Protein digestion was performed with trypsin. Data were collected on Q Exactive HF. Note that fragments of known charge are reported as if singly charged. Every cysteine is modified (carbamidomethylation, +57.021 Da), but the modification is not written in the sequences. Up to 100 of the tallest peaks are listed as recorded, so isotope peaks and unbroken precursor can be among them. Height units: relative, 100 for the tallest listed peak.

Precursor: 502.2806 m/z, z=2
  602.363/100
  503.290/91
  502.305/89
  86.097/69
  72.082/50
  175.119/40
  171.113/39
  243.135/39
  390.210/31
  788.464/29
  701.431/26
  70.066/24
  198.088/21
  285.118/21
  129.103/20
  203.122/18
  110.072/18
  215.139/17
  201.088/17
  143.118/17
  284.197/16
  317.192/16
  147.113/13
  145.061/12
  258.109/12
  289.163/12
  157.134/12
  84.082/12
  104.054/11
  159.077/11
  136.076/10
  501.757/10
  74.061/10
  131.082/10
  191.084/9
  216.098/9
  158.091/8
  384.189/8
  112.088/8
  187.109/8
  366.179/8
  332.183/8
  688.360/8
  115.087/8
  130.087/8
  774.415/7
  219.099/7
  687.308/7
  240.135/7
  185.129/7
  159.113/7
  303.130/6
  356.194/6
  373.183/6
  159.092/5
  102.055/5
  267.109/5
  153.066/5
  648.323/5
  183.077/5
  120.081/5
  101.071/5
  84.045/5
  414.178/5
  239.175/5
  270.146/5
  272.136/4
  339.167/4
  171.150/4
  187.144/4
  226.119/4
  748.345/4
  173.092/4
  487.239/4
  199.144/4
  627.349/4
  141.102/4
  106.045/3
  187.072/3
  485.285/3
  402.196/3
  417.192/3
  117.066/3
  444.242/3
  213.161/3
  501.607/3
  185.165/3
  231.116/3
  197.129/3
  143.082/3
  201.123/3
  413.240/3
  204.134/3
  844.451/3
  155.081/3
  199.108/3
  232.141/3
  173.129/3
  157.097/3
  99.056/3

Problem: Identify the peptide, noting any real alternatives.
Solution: GSASVVLTGGR (0.99)

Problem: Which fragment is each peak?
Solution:
72.082  imm. V
74.061  imm. T
86.097  imm. L/I
112.088  imm. R-NH3
117.066  a(2)+
131.082  SA-CO internal
145.061  b(2)+
158.091  y(1)-NH3+
159.077  SA internal
159.113  SV-CO internal
171.150  VV-CO internal
175.119  y(1)+
185.165  VL-CO internal
187.109  SV internal
187.144  LT-CO internal
197.129  LT-H2O internal
198.088  b(3)-H2O+
199.144  VV internal
213.161  VL internal
215.139  LT internal
216.098  b(3)+
232.141  y(2)+
272.136  y(3)-NH3+
285.118  b(4)-H2O+
289.163  y(3)+
303.130  b(4)+
373.183  y(4)-NH3+
384.189  b(5)-H2O+
390.210  y(4)+
402.196  b(5)+
485.285  y(5)-H2O+
602.363  y(6)+
701.431  y(7)+
788.464  y(8)+